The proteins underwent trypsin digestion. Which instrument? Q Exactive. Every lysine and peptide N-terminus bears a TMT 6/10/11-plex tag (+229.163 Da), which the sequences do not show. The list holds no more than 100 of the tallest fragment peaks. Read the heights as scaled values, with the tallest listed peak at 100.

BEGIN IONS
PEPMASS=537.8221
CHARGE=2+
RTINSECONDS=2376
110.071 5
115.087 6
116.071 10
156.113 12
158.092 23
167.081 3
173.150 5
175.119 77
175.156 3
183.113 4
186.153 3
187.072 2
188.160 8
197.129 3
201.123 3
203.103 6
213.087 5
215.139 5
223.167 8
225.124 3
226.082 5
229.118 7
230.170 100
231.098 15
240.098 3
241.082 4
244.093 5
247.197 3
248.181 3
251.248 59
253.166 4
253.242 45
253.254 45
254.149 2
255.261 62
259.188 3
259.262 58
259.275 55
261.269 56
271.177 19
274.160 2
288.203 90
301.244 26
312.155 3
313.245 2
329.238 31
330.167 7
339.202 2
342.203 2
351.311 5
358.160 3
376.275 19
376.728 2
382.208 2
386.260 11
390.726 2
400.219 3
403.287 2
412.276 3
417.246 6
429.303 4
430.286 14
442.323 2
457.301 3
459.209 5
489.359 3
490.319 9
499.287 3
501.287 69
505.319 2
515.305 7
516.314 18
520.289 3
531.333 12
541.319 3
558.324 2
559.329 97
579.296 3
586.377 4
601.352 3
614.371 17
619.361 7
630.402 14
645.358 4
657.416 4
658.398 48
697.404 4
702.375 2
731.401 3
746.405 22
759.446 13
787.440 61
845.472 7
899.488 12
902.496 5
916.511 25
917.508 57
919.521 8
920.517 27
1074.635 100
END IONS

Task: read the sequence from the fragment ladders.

For precursor m/z 537.8221 and charge 2+: neutral mass 1073.630 Da.

y ladder, read from the C-terminal end, beginning with water plus a proton (19.018):
y1 175.119: +156.101 = R
y2 288.203: +113.084 = L/I
y3 417.246: +129.043 = E
y4 516.314: +99.068 = V
y5 645.358: +129.044 = E
y6 746.405: +101.047 = T
MH+ - last y ion: 328.23 = V with the terminal +229.16

b series from the N-terminal end, starting value H+ (1.007):
b1 329.238: +328.231 = V with the terminal +229.16
b2 430.286: +101.048 = T
b3 559.329: +129.043 = E
b4 658.398: +99.069 = V
b5 787.440: +129.042 = E
Difference between MH+ less water and the last b ion: 269.19 = a gap that may be L/I + R (this step gives no order)

The match is the peptide VTEVELR. Its calculated mass is 1073.628 Da. The mass differences alone cannot distinguish L from I.

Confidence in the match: 99%
Labelled peaks:
175.119 y1
288.203 y2
417.246 y3
516.314 y4
645.358 y5
746.405 y6
329.238 b1
430.286 b2
559.329 b3
658.398 b4
787.440 b5
158.092 y1-NH3
271.177 y2-NH3
400.219 y3-NH3
499.287 y4-NH3
412.276 b2-H2O
541.319 b3-H2O
301.244 a1
531.333 a3
630.402 a4
759.446 a5
1074.635 precursor
312.155 int. TEV-H2O
330.167 int. TEV
342.203 int. VEL
358.160 int. EVE
459.209 int. TEVE
230.170 tag ion